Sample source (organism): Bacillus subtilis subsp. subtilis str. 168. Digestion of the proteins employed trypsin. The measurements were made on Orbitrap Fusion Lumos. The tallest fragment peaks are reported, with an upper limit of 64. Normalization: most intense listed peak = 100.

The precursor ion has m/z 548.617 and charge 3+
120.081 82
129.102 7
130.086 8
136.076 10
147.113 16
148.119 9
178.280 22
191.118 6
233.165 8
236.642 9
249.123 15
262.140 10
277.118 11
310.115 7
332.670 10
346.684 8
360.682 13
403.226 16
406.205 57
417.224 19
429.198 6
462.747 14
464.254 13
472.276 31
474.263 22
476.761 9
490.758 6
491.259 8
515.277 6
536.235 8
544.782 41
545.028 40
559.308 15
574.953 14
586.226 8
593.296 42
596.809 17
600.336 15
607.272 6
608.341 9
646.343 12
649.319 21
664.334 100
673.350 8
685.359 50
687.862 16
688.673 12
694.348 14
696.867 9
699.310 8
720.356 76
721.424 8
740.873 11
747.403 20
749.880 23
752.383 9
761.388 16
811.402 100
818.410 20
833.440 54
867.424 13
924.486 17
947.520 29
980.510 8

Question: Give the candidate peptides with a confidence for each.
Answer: YKEDIALFAEM[Oxidation]GLK
How sure: 99%

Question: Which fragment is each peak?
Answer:
ion	m/z
y1	147.113
y4	464.254
y5	593.296
y6	664.334
y6^2	332.670
y7	811.402
y7^2	406.205
y8	924.486
y8^2	462.747
b4	536.235
b5	649.319
b6	720.356
b6^2	360.682
b7	833.440
b7^2	417.224
b8	980.510
b8^2	490.758
y1-H2O	129.102
y1-NH3	130.086
y6-CH4SO	600.336
y7-CH4SO	747.403
internal EDIA	429.198
imm(F)	120.081
imm(Y)	136.076

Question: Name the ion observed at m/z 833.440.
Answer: The identity of the m/z 833.440 peak is b7: the first 7 residues (YKEDIAL), charge 1+.